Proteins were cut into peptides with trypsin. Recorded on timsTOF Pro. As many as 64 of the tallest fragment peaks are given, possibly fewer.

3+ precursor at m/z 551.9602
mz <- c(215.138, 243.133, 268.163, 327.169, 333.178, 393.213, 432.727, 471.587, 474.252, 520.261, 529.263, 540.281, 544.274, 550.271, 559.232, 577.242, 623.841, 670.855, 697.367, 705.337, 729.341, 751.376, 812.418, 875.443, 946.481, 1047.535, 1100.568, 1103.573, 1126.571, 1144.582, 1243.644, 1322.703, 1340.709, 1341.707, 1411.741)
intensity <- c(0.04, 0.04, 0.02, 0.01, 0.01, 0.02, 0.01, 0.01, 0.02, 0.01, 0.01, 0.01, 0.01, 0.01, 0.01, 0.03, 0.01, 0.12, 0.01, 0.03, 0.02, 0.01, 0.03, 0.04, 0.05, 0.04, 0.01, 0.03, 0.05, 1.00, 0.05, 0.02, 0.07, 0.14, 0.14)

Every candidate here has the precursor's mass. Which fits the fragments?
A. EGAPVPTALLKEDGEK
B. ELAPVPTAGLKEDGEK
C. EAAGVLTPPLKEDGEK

B, namely ELAPVPTAGLKEDGEK. The b and y ion matches total 4 for A, 12 for B and 3 for C.

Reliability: 0.99
Ions assigned: a2 at 215.138; b2 at 243.133; internal-APV at 268.163; y3 at 333.178; b4-H2O at 393.213; y5-H2O at 559.232; y5 at 577.242; y13(2+) at 670.855; y14-H2O(2+) at 697.367; y6 at 705.337; y8 at 875.443; y9 at 946.481; y10 at 1047.535; y11-H2O at 1126.571; y11 at 1144.582; y12 at 1243.644; y13-H2O at 1322.703; y13 at 1340.709; y14 at 1411.741